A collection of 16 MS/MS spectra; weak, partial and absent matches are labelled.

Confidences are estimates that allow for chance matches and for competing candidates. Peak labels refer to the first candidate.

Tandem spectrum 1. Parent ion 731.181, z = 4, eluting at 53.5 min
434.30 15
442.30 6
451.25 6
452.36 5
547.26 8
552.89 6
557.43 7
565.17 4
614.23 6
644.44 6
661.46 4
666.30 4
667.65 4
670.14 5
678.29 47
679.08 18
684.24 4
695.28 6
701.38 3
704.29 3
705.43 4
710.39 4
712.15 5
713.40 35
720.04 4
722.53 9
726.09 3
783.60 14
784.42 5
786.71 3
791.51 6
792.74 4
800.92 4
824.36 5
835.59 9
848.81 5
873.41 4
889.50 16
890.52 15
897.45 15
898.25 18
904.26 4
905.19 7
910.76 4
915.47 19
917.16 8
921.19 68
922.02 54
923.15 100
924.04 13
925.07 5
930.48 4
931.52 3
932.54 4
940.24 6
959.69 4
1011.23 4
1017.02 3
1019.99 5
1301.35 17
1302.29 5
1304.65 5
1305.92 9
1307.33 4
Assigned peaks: {"451.25": "y1 +K[+304.2071]", "547.26": "b2 +[+304.2071]-IE", "889.50": "b5 +QVD", "726.09": "b7 2+ +K[+304.2071]E", "783.60": "b8 2+ +D", "434.30": "y1-NH3", "678.29": "y9 3+ or y6 2+"}
Match: [+304.2071]-IEQVDK[+304.2071]EDEITEK[+304.2071]K[+304.2071] at M+1, 0.99
PTMs: a TMTpro tag on the N-terminus, a TMTpro tag on K6, a TMTpro tag on K13 and a TMTpro tag on K14 | Molecular formula: C104[13C]28H222N22[15N]8O41 | Explained intensity: 16% | Bonds covered: 5 of 13 | Observed mass: 2920.695 Da (M+1 peak)

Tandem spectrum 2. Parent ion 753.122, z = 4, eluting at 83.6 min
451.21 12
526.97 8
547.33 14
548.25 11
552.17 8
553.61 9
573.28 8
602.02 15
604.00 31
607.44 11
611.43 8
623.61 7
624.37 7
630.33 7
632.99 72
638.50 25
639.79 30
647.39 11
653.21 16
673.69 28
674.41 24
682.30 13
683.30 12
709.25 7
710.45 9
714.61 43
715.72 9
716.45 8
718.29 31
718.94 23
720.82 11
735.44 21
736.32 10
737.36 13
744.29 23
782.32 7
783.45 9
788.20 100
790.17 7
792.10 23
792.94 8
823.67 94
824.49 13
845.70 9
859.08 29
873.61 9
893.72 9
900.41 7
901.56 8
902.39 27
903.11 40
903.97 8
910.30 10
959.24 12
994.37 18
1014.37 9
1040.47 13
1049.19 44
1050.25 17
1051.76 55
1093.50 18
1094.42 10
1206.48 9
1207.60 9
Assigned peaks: {"451.21": "y1 +K[+304.2071]", "735.44": "y3 +HF", "526.97": "y6 2+ +VFA", "632.99": "y8 2+ +PD", "714.61": "y9 2+ +Y", "823.67": "y11 2+ +AM[+15.9949]", "859.08": "y12 2+ +A", "902.39": "y13 2+ +S", "959.24": "y14 2+ +L", "639.79": "y14 3+", "552.17": "b5", "653.21": "b6 +T", "994.37": "b9 +PED", "1093.50": "b10 +V", "547.33": "b10 2+", "604.00": "b11 2+ +L", "647.39": "b12 2+ +S", "718.29": "b14 2+ +AA", "792.10": "b15 2+ +M[+15.9949]", "873.61": "b16 2+ +Y", "638.50": "b12-H2O 2+", "709.25": "b14-H2O 2+", "1206.48": "b11 or b22 2+", "736.32": "y3 M+1", "1094.42": "b10 M+1"}
Match: HGEEVTPEDVLSAAM[+15.9949]YPDVFAHFK[+304.2071], 0.99
PTMs: oxidation on M15 and a TMTpro tag on K24 | Molecular formula: C130[13C]7H202N30[15N]2O42S | Explained intensity: 48% | Bonds covered: 13 of 23 | Observed mass: 3008.459 Da

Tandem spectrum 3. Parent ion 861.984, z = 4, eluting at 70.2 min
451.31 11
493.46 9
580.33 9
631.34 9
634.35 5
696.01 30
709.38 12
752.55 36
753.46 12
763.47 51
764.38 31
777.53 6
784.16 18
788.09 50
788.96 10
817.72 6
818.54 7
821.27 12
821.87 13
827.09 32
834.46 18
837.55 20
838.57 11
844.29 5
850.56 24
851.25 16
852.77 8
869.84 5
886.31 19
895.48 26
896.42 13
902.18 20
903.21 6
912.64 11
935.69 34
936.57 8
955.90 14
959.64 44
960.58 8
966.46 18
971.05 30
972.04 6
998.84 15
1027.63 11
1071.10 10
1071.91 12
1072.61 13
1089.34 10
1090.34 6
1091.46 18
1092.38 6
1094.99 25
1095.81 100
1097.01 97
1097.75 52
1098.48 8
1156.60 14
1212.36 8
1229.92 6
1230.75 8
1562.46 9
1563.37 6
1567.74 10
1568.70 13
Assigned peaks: {"451.31": "y1 +K[+304.2071]", "580.33": "y2 +E", "709.38": "y3 +E", "895.48": "y5 +GE", "966.46": "y6 +A", "821.87": "y9 2+ +DK[+304.2071]Q", "886.31": "y10 2+ +E", "935.69": "y11 2+ +V", "971.05": "y12 2+ +A", "1027.63": "y13 2+ +L", "1156.60": "y15 2+ +EE", "493.46": "b3 2+ +[+304.2071]-K[+304.2071]TF", "631.34": "b5 2+ +FE", "696.01": "b6 2+ +E", "752.55": "b7 2+ +L", "788.09": "b8 2+ +A", "837.55": "b9 2+ +V", "902.18": "b10 2+ +E", "959.64": "b11 2+ +D", "827.09": "b13 3+ +K[+304.2071]Q", "850.56": "b14 3+ +A", "912.64": "b16 3+ +GE", "955.90": "b17 3+ +E", "998.84": "b18 3+ +E", "896.42": "y5 M+1"}
Match: [+304.2071]-K[+304.2071]TFFEELAVEDK[+304.2071]QAGEEEK[+304.2071] at M+1, 0.99
PTMs: a TMTpro tag on the N-terminus, a TMTpro tag on K1, a TMTpro tag on K12 and a TMTpro tag on K19 | Molecular formula: C130[13C]28H251N27[15N]8O48 | Explained intensity: 44% | Bonds covered: 14 of 18 | Observed mass: 3443.907 Da (M+1 peak)

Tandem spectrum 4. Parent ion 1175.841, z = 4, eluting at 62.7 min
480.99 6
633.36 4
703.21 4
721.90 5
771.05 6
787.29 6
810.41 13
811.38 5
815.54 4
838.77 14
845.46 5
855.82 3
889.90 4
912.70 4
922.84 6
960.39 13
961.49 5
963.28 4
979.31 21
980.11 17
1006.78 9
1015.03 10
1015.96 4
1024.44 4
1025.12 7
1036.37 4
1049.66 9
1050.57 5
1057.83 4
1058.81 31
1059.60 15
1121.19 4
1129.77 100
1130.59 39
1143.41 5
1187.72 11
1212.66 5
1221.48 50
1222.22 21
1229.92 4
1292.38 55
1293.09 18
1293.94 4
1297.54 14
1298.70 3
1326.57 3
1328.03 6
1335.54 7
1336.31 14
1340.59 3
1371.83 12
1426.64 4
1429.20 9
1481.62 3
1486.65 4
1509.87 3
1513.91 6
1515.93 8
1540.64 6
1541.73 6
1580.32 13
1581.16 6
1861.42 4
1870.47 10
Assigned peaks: {"810.41": "y5", "787.29": "y9 2+", "1129.77": "y15 2+", "1292.38": "y18 2+ +PLD", "1335.54": "y19 2+ +S", "1429.20": "y21 2+ +DA", "633.36": "b3 +[+304.2071]-RGD", "845.46": "b5 +VI", "960.39": "b6 +D", "1297.54": "b9 +YSS", "1540.64": "b12 +SGV", "771.05": "b12 2+", "979.31": "b16 2+", "1015.03": "b17 2+ +A", "1058.81": "b18 2+ +S", "1221.48": "b21 2+ +PLD", "1426.64": "y8-H2O", "1049.66": "b18-H2O 2+", "811.38": "y5 M+1", "961.49": "b6 M+1", "1298.70": "b9 M+1", "1541.73": "b12 M+1"}
Match: [+304.2071]-RGDVIDYSSSGVSTNDASPLDPITEEDEK[+304.2071]SDQSGSK[+304.2071] at M+2, 0.65; alternatively [+304.2071]-RGDVIDYSSSGVSTN[+0.9840]DASPLDPITEEDEK[+304.2071]SDQSGSK[+304.2071] at M+1, 0.25
Deamidation and a 13C precursor both add about 1 Da.
Observed mass: 4699.335 Da (M+2 peak)

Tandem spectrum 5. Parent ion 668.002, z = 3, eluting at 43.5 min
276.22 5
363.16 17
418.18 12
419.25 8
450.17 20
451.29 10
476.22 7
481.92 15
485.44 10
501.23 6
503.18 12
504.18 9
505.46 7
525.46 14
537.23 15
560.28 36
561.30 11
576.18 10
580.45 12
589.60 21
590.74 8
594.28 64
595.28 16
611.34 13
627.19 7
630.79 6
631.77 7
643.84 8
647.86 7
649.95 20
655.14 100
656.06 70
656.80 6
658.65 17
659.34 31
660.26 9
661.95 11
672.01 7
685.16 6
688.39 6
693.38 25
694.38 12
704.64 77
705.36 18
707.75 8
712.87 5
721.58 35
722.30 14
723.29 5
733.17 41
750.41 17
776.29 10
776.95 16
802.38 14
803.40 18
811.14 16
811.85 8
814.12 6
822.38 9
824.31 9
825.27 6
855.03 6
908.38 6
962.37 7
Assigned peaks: {"276.22": "y2 +TR", "363.16": "y3 +S", "450.17": "y4 +S", "537.23": "y5 +S", "594.28": "y6 +G", "693.38": "y7 +V", "824.31": "y8 +M", "418.18": "b1 +[+304.2071]-I", "705.36": "b4 +EGT", "962.37": "b6 +QE", "589.60": "b8 2+ +SQ", "655.14": "b9 2+ +M", "704.64": "b10 2+ +V", "733.17": "b11 2+ +G", "776.29": "b12 2+ +S", "580.45": "b8-H2O 2+", "661.95": "precursor-H2O 3+", "595.28": "y6 M+1", "694.38": "y7 M+1", "825.27": "y8 M+1"}
Match: [+304.2071]-IEGTQESQMVGSSSTR at M+1, 0.99
PTMs: a TMTpro tag on the N-terminus | Molecular formula: C74[13C]7H138N22[15N]2O32S | Explained intensity: 47% | Bonds covered: 10 of 15 | Observed mass: 2000.984 Da (M+1 peak)

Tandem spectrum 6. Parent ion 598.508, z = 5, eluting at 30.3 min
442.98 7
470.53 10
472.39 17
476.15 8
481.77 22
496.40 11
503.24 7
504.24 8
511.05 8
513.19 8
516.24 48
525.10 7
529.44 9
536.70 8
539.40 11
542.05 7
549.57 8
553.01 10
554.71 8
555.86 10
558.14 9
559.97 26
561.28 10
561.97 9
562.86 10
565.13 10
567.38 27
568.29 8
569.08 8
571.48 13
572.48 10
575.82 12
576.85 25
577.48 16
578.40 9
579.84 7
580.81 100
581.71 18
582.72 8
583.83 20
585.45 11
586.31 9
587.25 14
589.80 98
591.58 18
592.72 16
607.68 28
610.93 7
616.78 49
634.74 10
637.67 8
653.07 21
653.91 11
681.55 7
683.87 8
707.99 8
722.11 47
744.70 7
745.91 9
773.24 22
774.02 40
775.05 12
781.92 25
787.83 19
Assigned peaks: {"496.40": "y4", "567.38": "y5 +A", "681.55": "y13 2+", "529.44": "b2 +[+304.2071]-HS", "722.11": "b9 2+", "516.24": "b6 2+ or y15 3+", "568.29": "y5 M+1"}
Match: [+304.2071]-HSVQQFHHHPSTALHGESVAHSPR at M+1, 0.98
PTMs: a TMTpro tag on the N-terminus | Molecular formula: C124[13C]7H196N42[15N]2O37 | Explained intensity: 14% | Bonds covered: 5 of 23 | Observed mass: 2987.504 Da (M+1 peak)

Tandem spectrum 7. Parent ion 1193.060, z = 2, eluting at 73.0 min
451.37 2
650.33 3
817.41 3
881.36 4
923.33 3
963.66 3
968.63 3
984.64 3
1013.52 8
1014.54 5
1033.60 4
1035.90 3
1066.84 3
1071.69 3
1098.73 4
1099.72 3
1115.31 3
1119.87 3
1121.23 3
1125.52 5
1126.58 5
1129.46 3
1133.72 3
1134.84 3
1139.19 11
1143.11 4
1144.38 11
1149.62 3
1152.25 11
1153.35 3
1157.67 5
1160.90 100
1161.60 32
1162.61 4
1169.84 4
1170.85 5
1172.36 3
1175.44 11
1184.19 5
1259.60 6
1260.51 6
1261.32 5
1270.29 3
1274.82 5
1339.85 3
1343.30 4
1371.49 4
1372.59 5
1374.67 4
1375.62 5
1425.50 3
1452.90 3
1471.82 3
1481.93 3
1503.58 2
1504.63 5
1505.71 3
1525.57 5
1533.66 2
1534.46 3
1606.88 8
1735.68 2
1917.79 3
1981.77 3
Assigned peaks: {"650.33": "y6", "1013.52": "y9 +TYV", "1259.60": "y11 +MD", "1374.67": "y12 +D", "1503.58": "y13 +E", "881.36": "b5", "1125.52": "b7 +ED", "1371.49": "b9 +MD", "1014.54": "y9 M+1", "1260.51": "y11 M+1", "1372.59": "b9 M+1"}
Match: [+304.2071]-VTM[+15.9949]NDEDMDTYVFAVGTR at M+1, 0.80
Observed mass: 2384.105 Da (M+1 peak)

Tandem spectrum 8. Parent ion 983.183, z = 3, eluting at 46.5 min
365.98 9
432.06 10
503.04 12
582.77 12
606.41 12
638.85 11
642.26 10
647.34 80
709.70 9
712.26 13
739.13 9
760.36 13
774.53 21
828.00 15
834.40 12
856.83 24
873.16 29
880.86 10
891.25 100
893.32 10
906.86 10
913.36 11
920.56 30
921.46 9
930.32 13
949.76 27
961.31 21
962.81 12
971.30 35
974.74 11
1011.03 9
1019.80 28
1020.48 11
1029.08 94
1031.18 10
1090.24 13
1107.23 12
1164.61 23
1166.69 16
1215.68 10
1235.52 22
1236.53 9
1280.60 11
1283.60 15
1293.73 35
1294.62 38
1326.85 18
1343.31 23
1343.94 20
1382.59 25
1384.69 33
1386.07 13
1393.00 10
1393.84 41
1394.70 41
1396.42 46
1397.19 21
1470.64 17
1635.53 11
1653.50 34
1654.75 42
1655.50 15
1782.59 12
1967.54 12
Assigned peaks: {"606.41": "y5", "891.25": "y8 +PST", "1107.23": "y10 +ES", "1235.52": "y11 +Q", "1382.59": "y12 +F", "1653.50": "y15 +PSS", "1782.59": "y16 +E", "949.76": "b3 +[+304.2071]-K[+304.2071]VL", "1164.61": "b5 +SQ", "582.77": "b5 2+", "1293.73": "b6 +E", "647.34": "b6 2+", "856.83": "b10 2+", "920.56": "b11 2+ +Q", "1343.31": "b19 2+", "961.31": "y9-NH3", "1236.53": "y11 M+1"}
Match: [+304.2071]-K[+304.2071]VLSQEPSSFQESPSTNTESR at M+1, 0.95
PTMs: a TMTpro tag on the N-terminus and a TMTpro tag on K1 | Molecular formula: C113[13C]14H206N30[15N]4O45 | Explained intensity: 36% | Bonds covered: 9 of 20 | Observed mass: 2946.527 Da (M+1 peak)

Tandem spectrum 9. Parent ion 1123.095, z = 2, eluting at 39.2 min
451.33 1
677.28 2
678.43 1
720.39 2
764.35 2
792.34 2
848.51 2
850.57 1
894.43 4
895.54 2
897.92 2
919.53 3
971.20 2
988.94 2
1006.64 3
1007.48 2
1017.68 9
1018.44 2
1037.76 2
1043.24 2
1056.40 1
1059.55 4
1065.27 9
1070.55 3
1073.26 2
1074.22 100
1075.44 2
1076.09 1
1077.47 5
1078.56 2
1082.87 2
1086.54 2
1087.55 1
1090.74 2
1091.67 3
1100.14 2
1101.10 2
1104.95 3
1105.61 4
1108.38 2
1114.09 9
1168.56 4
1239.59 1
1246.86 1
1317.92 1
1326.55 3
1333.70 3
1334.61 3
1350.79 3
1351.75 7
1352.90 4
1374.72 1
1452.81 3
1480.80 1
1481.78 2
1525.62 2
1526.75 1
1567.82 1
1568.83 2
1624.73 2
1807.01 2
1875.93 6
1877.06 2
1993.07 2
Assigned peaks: {"1168.56": "y7", "1326.55": "y9 +SA", "848.51": "b6", "919.53": "b7 +A", "1006.64": "b8 +S", "1077.47": "b9 +A", "1070.55": "y7-H3PO4", "1059.55": "b9-H2O", "1875.93": "b14-H3PO4", "1074.22": "precursor-H3PO4 2+", "1114.09": "precursor-H2O 2+", "1007.48": "b8 M+1", "1078.56": "b9 M+1", "1877.06": "b14-H3PO4 M+1"}
Match: [+304.2071]-TSQVGAASAPAK[+304.2071]ES[+79.9663]PR, 0.98
PTMs: a TMTpro tag on the N-terminus, a TMTpro tag on K12 and phosphorylation on S14 | Molecular formula: C80[13C]14H160N23[15N]4O33P | Explained intensity: 55% | Bonds covered: 4 of 15 | Observed mass: 2244.175 Da

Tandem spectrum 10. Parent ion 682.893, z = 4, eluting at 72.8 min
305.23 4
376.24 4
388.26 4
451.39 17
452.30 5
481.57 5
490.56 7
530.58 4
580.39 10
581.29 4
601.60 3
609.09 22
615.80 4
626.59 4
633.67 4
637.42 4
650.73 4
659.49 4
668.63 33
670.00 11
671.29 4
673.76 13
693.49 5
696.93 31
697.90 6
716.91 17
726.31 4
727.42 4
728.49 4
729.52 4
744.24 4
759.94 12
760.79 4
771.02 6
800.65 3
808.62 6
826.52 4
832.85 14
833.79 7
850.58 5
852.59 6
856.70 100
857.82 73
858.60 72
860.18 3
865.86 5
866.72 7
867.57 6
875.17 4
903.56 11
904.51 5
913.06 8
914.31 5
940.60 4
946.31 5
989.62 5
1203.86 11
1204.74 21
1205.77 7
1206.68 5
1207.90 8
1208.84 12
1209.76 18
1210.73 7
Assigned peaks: {"451.39": "y1 +K[+304.2071]", "580.39": "y2 +E", "693.49": "y3 +L", "903.56": "y5 +PL", "668.63": "y6 2+ +K[+304.2071]", "800.65": "y8 2+ +C[+45.9877]D", "875.17": "y9 2+ +C[+45.9877]", "850.58": "b2 +[+304.2071]-LK[+304.2071]", "696.93": "b6 2+", "913.06": "b7 2+ +K[+304.2071]", "609.09": "b7 3+", "759.94": "b11 3+", "716.91": "b10 3+ or y7-H2O 2+", "581.29": "y2 M+1", "904.51": "y5 M+1"}
Match: [+304.2071]-LK[+304.2071]EC[+45.9877]C[+45.9877]DK[+304.2071]PLLEK[+304.2071] at M+1, 0.99
PTMs: a TMTpro tag on the N-terminus, a TMTpro tag on K2, methylthio (MMTS) blocking on C4, methylthio (MMTS) blocking on C5, a TMTpro tag on K7 and a TMTpro tag on K12 | Molecular formula: C95[13C]28H211N19[15N]8O31S4 | Explained intensity: 26% | Bonds covered: 8 of 11 | Observed mass: 2727.543 Da (M+1 peak)

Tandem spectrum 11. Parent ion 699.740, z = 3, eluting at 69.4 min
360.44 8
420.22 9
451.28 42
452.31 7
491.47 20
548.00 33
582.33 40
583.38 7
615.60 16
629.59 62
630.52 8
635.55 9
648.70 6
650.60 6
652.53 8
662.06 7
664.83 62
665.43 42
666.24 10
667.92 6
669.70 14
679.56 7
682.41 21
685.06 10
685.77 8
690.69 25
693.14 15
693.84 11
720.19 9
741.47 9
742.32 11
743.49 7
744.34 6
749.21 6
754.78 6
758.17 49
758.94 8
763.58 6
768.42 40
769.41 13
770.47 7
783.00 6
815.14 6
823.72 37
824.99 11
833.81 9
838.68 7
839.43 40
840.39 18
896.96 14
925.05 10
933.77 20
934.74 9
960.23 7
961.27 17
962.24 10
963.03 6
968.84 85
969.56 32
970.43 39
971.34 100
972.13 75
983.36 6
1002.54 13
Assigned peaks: {"451.28": "y1 +K[+304.2071]", "582.33": "y2 +M", "768.42": "y3 +W", "839.43": "y4 +A", "1002.54": "y5 +Y", "491.47": "b3 2+ +[+304.2071]-DK[+304.2071]E", "548.00": "b4 2+ +L", "629.59": "b5 2+ +Y", "664.83": "b6 2+ +A", "758.17": "b7 2+ +W", "823.72": "b8 2+ +M", "420.22": "b1 or y4 2+", "452.31": "y1 M+1", "583.38": "y2 M+1", "769.41": "y3 M+1", "840.39": "y4 M+1"}
Match: [+304.2071]-DK[+304.2071]ELYAWMK[+304.2071] at M+1, 0.99
PTMs: a TMTpro tag on the N-terminus, a TMTpro tag on K2 and a TMTpro tag on K9 | Molecular formula: C79[13C]21H157N15[15N]6O24S | Explained intensity: 39% | Bonds covered: 6 of 8 | Observed mass: 2096.198 Da (M+1 peak)

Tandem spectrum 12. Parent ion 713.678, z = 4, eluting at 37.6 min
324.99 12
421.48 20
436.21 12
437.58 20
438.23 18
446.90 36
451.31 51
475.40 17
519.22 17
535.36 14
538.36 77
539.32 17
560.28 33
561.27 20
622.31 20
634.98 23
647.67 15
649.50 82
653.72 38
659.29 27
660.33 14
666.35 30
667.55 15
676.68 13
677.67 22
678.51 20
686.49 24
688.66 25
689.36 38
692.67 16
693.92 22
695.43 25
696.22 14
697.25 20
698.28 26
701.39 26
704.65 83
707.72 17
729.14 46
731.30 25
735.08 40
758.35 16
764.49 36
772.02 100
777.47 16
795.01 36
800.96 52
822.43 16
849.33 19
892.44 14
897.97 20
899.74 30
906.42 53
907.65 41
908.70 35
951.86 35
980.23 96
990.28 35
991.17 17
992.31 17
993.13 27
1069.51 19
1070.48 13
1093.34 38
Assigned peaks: {"451.31": "y1 +K[+304.2071]", "538.36": "y2 +S", "666.35": "y3 +Q", "892.44": "y5 +PE", "446.90": "y5 2+", "475.40": "y6 2+ +G", "519.22": "y7 2+ +S", "729.14": "y11 2+", "649.50": "b3 2+ +[+304.2071]-K[+304.2071]K[+304.2071]Q", "698.28": "b4 2+ +P", "951.86": "b9 2+", "634.98": "b9 3+", "980.23": "b10 2+ +G", "1093.34": "b12 2+ +PE", "772.02": "b13 3+ +Q", "800.96": "b14 3+ +S", "777.47": "y12 2+ or y4-H2O", "539.32": "y2 M+1"}
Match: [+304.2071]-K[+304.2071]K[+304.2071]QPPPPESGPEQSK[+304.2071] at M+1, 0.99
PTMs: a TMTpro tag on the N-terminus, a TMTpro tag on K1, a TMTpro tag on K2 and a TMTpro tag on K15 | Molecular formula: C103[13C]28H216N24[15N]8O36 | Explained intensity: 40% | Bonds covered: 8 of 14 | Observed mass: 2850.683 Da (M+1 peak)

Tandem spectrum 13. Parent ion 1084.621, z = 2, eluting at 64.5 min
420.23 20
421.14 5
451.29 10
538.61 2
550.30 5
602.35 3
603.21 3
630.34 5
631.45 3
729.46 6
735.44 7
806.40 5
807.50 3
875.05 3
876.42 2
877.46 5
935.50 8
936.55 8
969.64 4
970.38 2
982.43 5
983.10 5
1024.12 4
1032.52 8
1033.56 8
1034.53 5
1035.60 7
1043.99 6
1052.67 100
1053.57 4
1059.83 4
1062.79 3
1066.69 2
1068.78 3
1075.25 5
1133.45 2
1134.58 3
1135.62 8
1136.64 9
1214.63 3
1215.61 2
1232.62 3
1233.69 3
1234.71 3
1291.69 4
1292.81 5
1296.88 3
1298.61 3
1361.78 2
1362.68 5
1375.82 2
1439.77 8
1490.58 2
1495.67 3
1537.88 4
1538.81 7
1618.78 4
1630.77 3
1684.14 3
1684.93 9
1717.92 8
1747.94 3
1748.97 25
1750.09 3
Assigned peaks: {"451.29": "y1 +K[+304.2071]", "550.30": "y2 +V", "735.44": "y4 +GQ", "806.40": "y5 +A", "935.50": "y6 +E", "1135.62": "y8 +TV", "1291.69": "y10 +GV", "1537.88": "y12 +VM[+15.9949]", "1747.94": "y14 +PI", "420.23": "b1 +[+304.2071]-D", "630.34": "b3 +PI", "729.46": "b4 +V", "876.42": "b5 +M[+15.9949]", "1032.52": "b7 +GV", "1133.45": "b8 +T", "1232.62": "b9 +V", "1361.78": "b10 +E", "1214.63": "b9-H2O", "602.35": "a3", "1075.25": "precursor-H2O 2+", "421.14": "b1 M+1", "807.50": "y5 M+1", "1215.61": "b9-H2O M+1", "1233.69": "b9 M+1"}
Match: [+304.2071]-DPIVM[+15.9949]GVTVEAGQVK[+304.2071] at M+1, 0.95
PTMs: a TMTpro tag on the N-terminus, oxidation on M5 and a TMTpro tag on K15 | Molecular formula: C83[13C]14H165N19[15N]4O29S | Explained intensity: 30% | Bonds covered: 11 of 14 | Observed mass: 2167.227 Da (M+1 peak)

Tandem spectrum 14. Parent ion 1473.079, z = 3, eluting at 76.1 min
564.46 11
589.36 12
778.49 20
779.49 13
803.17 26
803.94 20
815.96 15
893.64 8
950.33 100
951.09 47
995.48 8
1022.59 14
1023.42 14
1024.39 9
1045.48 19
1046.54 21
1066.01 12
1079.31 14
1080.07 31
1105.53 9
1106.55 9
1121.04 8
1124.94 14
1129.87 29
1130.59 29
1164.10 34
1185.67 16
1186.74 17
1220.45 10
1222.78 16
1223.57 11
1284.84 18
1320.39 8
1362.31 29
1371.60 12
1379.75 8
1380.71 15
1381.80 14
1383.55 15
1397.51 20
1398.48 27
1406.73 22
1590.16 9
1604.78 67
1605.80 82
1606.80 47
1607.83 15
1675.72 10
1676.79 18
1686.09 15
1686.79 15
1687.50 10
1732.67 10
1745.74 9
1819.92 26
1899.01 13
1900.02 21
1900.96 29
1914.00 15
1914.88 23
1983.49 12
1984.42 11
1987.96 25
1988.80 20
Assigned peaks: {"564.46": "y2 +LK[+304.2071]", "778.49": "y4 +TI", "893.64": "y5 +D", "1022.59": "y6 +E", "1185.67": "y7 +Y", "1379.75": "y9 +GH", "1604.78": "y12 +PGA", "803.17": "y12 2+", "1675.72": "y13 +A", "1129.87": "y19 2+", "1066.01": "y27 3+", "1914.00": "y33 2+", "589.36": "b2 +[+304.2071]-HF", "1105.53": "b7", "1220.45": "b8 +N[+0.9840]", "1383.55": "b9 +Y", "1320.39": "b21 2+", "1900.96": "y16-H2O", "1284.84": "b20 2+ or b33 3+", "779.49": "y4 M+1", "1605.80": "y12 M+1"}
Match: [+304.2071]-HFPC[+45.9877]GNVN[+0.9840]YGYQQQGLPLEAATAPGAGHYEDTILK[+304.2071] at M+2, 0.35; alternatively [+304.2071]-HFPC[+45.9877]GN[+0.9840]VNYGYQQQGLPLEAATAPGAGHYEDTILK[+304.2071] at M+2, 0.30; alternatively [+304.2071]-HFPC[+45.9877]GNVNYGYQQQGLPLEAATAPGAGHYEDTILK[+304.2071] at M+3, 0.25
Deamidation and a 13C precursor both add about 1 Da.
Observed mass: 4416.215 Da (M+2 peak)

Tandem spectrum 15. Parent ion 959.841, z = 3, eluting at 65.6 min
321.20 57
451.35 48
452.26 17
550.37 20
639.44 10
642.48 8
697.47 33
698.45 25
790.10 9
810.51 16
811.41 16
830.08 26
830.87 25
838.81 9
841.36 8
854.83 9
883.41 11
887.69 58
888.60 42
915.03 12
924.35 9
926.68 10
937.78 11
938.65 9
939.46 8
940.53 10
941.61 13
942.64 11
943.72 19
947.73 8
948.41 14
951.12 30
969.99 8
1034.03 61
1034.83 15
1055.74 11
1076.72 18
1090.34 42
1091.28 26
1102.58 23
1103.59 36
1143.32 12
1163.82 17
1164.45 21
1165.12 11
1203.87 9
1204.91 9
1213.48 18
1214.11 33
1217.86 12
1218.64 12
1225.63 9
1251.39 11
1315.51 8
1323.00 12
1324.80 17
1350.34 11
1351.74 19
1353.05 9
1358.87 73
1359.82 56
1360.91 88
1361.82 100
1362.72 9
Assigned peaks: {"451.35": "y1 +K[+304.2071]", "550.37": "y2 +V", "697.47": "y3 +F", "810.51": "y4 +I", "1102.58": "y6 +YE", "1217.86": "y7 +D", "883.41": "y9 2+ +K[+304.2071]D", "947.73": "y10 2+ +E", "1055.74": "y12 2+ +SE", "830.08": "b10 2+", "887.69": "b11 2+ +D", "1090.34": "b14 2+ +YEI", "1163.82": "b15 2+ +F", "1213.48": "b16 2+ +V", "452.26": "y1 M+1"}
Match: [+304.2071]-ASESSSEEK[+304.2071]DDYEIFVK[+304.2071] at M+2, 0.99
PTMs: a TMTpro tag on the N-terminus, a TMTpro tag on K9 and a TMTpro tag on K17 | Molecular formula: C108[13C]21H202N22[15N]6O44 | Explained intensity: 25% | Bonds covered: 9 of 16 | Observed mass: 2876.501 Da (M+2 peak)

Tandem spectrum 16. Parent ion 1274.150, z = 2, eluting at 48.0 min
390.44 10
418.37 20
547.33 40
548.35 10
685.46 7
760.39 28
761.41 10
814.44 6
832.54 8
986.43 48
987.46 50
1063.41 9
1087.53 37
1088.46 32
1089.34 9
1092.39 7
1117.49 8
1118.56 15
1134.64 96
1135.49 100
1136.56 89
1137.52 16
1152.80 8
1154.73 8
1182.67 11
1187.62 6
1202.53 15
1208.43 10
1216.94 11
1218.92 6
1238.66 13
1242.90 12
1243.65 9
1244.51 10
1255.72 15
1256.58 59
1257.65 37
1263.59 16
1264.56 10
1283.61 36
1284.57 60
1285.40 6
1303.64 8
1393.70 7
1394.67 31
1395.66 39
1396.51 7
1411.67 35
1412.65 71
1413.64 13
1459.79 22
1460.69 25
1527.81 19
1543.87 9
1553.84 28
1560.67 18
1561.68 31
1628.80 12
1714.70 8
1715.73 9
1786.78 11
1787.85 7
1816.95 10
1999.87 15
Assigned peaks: {"760.39": "y7", "986.43": "y9 +PE", "1087.53": "y10 +T", "1283.61": "y12 +PV", "1411.67": "y13 +Q", "1714.70": "y16 +STD", "1999.87": "y19 +PST", "418.37": "b1 +[+304.2071]-L", "547.33": "b2 +E", "832.54": "b5 +PST", "1135.49": "b8 +STD", "1263.59": "b9 +Q", "1459.79": "b11 +PV", "1560.67": "b12 +T", "1786.78": "b14 +PE", "1393.70": "y13-H2O", "1394.67": "y13-NH3", "814.44": "b5-H2O", "1117.49": "b8-H2O", "1118.56": "b8-NH3", "548.35": "b2 M+1", "761.41": "y7 M+1", "1088.46": "y10 M+1", "1136.56": "b8 M+1", "1715.73": "y16 M+1", "1787.85": "b14 M+1"}
Match: [+304.2071]-LEPSTSTDQPVTPEPTSQATR at M+1, 0.85
PTMs: a TMTpro tag on the N-terminus | Molecular formula: C101[13C]7H177N27[15N]2O41 | Explained intensity: 46% | Bonds covered: 8 of 20 | Observed mass: 2546.285 Da (M+1 peak)

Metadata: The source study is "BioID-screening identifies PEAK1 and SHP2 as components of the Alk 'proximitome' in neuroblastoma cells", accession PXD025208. The sample material stems from Homo sapiens. The study used BioID proximity labelling to identify proteins near the receptor tyrosine kinase ALK in neuroblastoma cells. Cells expressing inducible ALK-BirA* fusions were stimulated with ALKAL ligands with or without the ALK inhibitor lorlatinib. Biotinylated proteins were pulled down and quantified by TMT multiplexing. Proteins were cut into peptides with trypsin. The peptide ions were fragmented by CID; the mass spectrometer was Orbitrap Fusion Lumos. The fragment scans are low resolution (about ±0.5 m/z).